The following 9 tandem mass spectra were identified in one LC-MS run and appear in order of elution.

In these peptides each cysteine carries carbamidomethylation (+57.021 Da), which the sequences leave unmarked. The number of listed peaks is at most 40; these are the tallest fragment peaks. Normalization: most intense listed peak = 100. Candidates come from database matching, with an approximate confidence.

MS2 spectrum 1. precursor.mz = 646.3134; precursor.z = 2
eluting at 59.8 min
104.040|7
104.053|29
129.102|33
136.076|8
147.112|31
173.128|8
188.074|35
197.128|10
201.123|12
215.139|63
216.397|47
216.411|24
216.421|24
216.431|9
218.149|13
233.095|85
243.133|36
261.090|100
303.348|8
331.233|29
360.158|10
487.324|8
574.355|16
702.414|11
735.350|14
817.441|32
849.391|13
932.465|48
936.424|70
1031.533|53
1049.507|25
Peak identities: y1 at 147.112, y2 at 218.149, y3 at 331.233, y5 at 487.324, y6 at 574.355, y7 at 702.414, y8 at 817.441, y9 at 932.465, y10 at 1031.533, b2 at 261.090, b3 at 360.158, y1-H2O at 129.102, y2-NH3 at 201.123, a2 at 233.095, imm M at 104.053
Top candidate: MEVDDQSGVLAK, firm, 99%
Error: -0.2 ppm
Backbone bonds with an ion: 9 of 11
Precursor neutral mass: 1290.612 Da

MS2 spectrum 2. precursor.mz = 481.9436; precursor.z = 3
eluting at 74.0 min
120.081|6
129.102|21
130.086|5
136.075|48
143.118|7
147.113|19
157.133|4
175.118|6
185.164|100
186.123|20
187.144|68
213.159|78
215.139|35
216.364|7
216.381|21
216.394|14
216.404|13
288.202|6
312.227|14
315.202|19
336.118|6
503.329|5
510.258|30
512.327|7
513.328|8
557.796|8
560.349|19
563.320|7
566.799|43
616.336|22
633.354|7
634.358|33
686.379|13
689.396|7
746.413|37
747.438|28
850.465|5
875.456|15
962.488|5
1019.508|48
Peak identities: y1 at 175.118, y4 at 503.329, y5 at 560.349, y6 at 689.396, y7 at 746.413, y8 at 875.456, y9 at 962.488, y10 at 1019.508, y10²⁺ at 510.258, y11²⁺ at 566.799, y12²⁺ at 616.336, b2 at 213.159, b3 at 312.227, y11-H2O²⁺ at 557.796, a2 at 185.164
Top candidate: VLVLGSEGEGLSKR, firm, 99%
Error: -0.2 ppm
Backbone bonds with an ion: 10 of 13
Precursor neutral mass: 1442.809 Da

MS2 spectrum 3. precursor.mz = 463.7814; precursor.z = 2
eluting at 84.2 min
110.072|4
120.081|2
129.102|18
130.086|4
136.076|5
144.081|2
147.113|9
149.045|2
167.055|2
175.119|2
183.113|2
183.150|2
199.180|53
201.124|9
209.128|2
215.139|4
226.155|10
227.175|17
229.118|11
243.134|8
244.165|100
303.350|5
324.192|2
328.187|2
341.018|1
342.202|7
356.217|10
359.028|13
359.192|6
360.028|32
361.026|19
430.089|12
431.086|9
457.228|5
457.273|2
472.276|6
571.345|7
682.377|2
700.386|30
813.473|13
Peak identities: y1 at 147.113, y2 at 244.165, y3 at 359.192, y4 at 472.276, y5 at 571.345, y6 at 700.386, y7 at 813.473, b2 at 227.175, b3 at 356.217, y1-H2O at 129.102, y1-NH3 at 130.086, y2-H2O at 226.155, y6-H2O at 682.377, a2 at 199.180, EV-CO internal at 201.124, LE-CO internal at 215.139, EV internal at 229.118, LE internal at 243.134, LEV-H2O internal at 324.192, VID internal at 328.187, LEV internal at 342.202, EVID internal at 457.228
Top candidate: ILEVIDPK, firm, 99%
Error: -0.2 ppm
Backbone bonds with an ion: 7 of 7
Precursor neutral mass: 925.548 Da

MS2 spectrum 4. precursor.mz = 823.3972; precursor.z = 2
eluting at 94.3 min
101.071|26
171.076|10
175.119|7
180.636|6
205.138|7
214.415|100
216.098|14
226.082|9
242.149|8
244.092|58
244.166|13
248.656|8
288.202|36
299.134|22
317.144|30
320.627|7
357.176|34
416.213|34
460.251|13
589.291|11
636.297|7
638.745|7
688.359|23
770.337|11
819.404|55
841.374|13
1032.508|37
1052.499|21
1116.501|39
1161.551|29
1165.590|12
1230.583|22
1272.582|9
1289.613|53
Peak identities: y1 at 175.119, y2 at 288.202, y4 at 460.251, y5 at 589.291, y6 at 688.359, y7 at 819.404, y9 at 1032.508, y10 at 1161.551, y11 at 1289.613, b2 at 244.092, b3 at 357.176, y11-NH3 at 1272.582, b2-H2O at 226.082, a2 at 216.098, IQ internal at 242.149, imm Q at 101.071
Top candidate: NEIQENVMVEGDLR, firm, 99%
Error: +1.3 ppm
Backbone bonds with an ion: 10 of 13
Precursor neutral mass: 1644.780 Da

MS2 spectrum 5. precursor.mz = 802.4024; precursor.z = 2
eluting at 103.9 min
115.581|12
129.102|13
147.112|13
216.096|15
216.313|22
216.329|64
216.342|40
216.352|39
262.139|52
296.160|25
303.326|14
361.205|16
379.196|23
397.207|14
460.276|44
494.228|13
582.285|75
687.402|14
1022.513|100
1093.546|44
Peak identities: y1 at 147.112, y2 at 262.139, y3 at 361.205, y4 at 460.276, y7 at 687.402, y10 at 1022.513, y11 at 1093.546, b3 at 296.160, b4 at 397.207, b6 at 582.285, y1-H2O at 129.102, b4-H2O at 379.196, b5-NH3 at 494.228, TN internal at 216.096
Top candidate: (-17.03)-QIATNAGYDAGVVVDK, firm, 99%
Error: +0.8 ppm
Backbone bonds with an ion: 9 of 15
Precursor neutral mass: 1602.790 Da

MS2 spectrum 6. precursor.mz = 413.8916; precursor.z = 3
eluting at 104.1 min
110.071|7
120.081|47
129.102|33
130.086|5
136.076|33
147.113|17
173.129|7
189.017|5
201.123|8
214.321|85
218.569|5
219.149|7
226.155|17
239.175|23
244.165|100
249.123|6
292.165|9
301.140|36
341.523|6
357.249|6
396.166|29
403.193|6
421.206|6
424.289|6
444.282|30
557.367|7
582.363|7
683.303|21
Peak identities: y1 at 147.113, y2 at 244.165, y3 at 357.249, y4 at 444.282, y5 at 557.367, b2 at 292.165, b3 at 421.206, b5 at 683.303, y1-H2O at 129.102, y1-NH3 at 130.086, y2-H2O at 226.155, b3-H2O at 403.193, IS-CO internal at 173.129, IS internal at 201.123, imm F at 120.081, imm Y at 136.076
Top candidate: YKEFDISLPK, firm, 99%
Error: -1.4 ppm
Backbone bonds with an ion: 7 of 9
Precursor neutral mass: 1238.653 Da

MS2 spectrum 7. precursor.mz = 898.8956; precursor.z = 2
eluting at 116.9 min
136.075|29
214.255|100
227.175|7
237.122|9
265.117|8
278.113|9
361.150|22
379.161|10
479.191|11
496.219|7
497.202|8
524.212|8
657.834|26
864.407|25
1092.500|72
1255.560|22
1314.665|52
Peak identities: y8 at 864.407, y10 at 1092.500, y11 at 1255.560, b3 at 278.113, b4 at 379.161, b4-H2O at 361.150, b5-H2O at 524.212, YT-CO internal at 237.122, YT internal at 265.117, imm Y at 136.075
Top candidate: GGYTYYPMGPDEFTAK, good, 90%
Error: +0.2 ppm
Backbone bonds with an ion: 5 of 15
Precursor neutral mass: 1795.777 Da

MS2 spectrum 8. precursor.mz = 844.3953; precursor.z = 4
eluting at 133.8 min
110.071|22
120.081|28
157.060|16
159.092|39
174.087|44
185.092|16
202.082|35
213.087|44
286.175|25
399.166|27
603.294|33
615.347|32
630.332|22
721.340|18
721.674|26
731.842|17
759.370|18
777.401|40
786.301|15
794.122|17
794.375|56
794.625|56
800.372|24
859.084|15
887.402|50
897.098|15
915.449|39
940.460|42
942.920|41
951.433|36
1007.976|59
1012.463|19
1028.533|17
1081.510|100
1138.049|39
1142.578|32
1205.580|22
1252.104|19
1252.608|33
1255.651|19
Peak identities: y6 at 630.332, y7 at 777.401, y8 at 940.460, y11 at 1205.580, y11²⁺ at 603.294, y14²⁺ at 731.842, y15²⁺ at 800.372, y17²⁺ at 887.402, y18²⁺ at 951.433, y19²⁺ at 1007.976, y20²⁺ at 1081.510, y20³⁺ at 721.340, y21²⁺ at 1138.049, y23²⁺ at 1252.104, y29⁴⁺ at 794.122, b2 at 202.082, y18-NH3²⁺ at 942.920, a2 at 174.087, SP internal at 185.092, PD internal at 213.087, PDW internal at 399.166, imm H at 110.071, imm F at 120.081, imm W at 159.092, y20³⁺+i at 721.674, y29⁴⁺+i at 794.375, y29⁴⁺+2i at 794.625, y23²⁺+i at 1252.608
Top candidate: NSPDWSNADLIFLQSSHAADAGHYFQQAAGR, good, 90%
Error: +0.6 ppm
Backbone bonds with an ion: 13 of 30
Precursor neutral mass: 3373.552 Da

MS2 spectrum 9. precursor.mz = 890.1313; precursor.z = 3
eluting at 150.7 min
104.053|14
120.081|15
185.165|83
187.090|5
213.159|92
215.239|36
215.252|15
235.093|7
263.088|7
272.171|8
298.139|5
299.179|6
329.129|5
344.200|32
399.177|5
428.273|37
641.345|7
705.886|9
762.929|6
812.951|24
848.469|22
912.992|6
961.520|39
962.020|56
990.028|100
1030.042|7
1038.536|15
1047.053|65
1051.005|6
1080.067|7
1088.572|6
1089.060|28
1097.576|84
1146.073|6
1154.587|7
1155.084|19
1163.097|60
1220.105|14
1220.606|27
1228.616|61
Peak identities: y2 at 272.171, y3 at 428.273, y16²⁺ at 912.992, y17²⁺ at 961.520, y18²⁺ at 990.028, y19²⁺ at 1047.053, y20²⁺ at 1097.576, y21²⁺ at 1163.097, y22²⁺ at 1228.616, b2 at 213.159, b3 at 344.200, y19-NH3²⁺ at 1038.536, y20-H2O²⁺ at 1088.572, y20-NH3²⁺ at 1089.060, y21-NH3²⁺ at 1154.587, y22-NH3²⁺ at 1220.105, a2 at 185.165, MM-CO internal at 235.093, MM internal at 263.088, imm M at 104.053, y17²⁺+i at 962.020, y21-NH3²⁺+i at 1155.084, y22-NH3²⁺+i at 1220.606
Top candidate: VIMMTNGPDATIGEILEVNLERPR, good, 90%
Error: -0.1 ppm
Backbone bonds with an ion: 9 of 23
Precursor neutral mass: 2667.372 Da

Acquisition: The sample: organism: microbial mat metagenome (Epsilon- and Gammaproteobacteria); material: filamentous microbial biofilm; setting: shallow-water marine gas vent, about 3 m depth; extract: total protein, Laemmli buffer and urea, in-gel trypsin digest; method: label-free nanoLC-MS/MS, C18, Q Exactive HF, data-dependent acquisition. Peptides were produced with trypsin as the protease.